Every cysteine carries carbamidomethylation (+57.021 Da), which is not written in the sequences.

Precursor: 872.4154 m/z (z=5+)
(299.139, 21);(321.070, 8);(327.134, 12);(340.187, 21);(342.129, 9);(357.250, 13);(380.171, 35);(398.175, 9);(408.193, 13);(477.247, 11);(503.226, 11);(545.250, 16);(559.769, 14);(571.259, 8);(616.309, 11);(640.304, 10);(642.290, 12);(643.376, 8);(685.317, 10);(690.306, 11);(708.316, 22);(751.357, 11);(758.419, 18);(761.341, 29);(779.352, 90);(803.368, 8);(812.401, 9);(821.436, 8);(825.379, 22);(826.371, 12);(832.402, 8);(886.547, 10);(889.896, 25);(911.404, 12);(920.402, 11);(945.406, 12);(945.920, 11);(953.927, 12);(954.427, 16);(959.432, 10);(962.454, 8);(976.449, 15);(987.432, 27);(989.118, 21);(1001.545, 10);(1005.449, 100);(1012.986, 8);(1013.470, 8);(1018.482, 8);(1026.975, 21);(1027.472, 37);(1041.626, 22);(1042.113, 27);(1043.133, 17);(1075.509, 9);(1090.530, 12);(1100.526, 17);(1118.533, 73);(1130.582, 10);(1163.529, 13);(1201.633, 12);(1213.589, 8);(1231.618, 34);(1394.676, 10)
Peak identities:
357.25	y3
758.42	y7
1001.55	y9
1130.58	y10
1201.63	y11
825.38	y14²⁺
889.90	y15²⁺
953.93	y16²⁺
1027.47	y17²⁺
685.32	y17³⁺
545.25	b4
708.32	b5
779.35	b6
1005.45	b8
503.23	b8²⁺
1118.53	b9
559.77	b9²⁺
1231.62	b10
616.31	b10²⁺
1394.68	b11
945.41	y16-NH3²⁺
380.17	b3-H2O
690.31	b5-H2O
761.34	b6-H2O
987.43	b8-H2O
1100.53	b9-H2O
1213.59	b10-H2O
751.36	a6
1090.53	a9
299.14	internal-YY-CO
321.07	internal-CC
327.13	internal-YY
340.19	internal-PEL
408.19	internal-PYF
477.25	internal-YANK
571.26	internal-PYFY
642.29	internal-PYFYA
954.43	y16²⁺ 13C
Rank 1: HPYFYAPELLYYANKYNGVFQECCQAEDKGACLLPK at M+1 (prob. 0.60); else HPYFYAPELLYYANKYN[Deamidated]GVFQECCQAEDKGACLLPK (prob. 0.25); else anything else (prob. 0.15)
Species: Bos taurus | Neutral mass: 4357.041 Da (M+1 peak)

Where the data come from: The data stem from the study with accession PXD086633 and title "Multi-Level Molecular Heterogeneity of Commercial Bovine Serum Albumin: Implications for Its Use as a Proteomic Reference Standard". Sample species: Bos taurus. Conditions of this sample: material: commercial serum albumin preparation; commercial source: Sigma-Aldrich; extract: reduced, carbamidomethylated, trypsin digest. Digestion was done with trypsin. Precursors were fragmented using HCD; instrument: Q Exactive.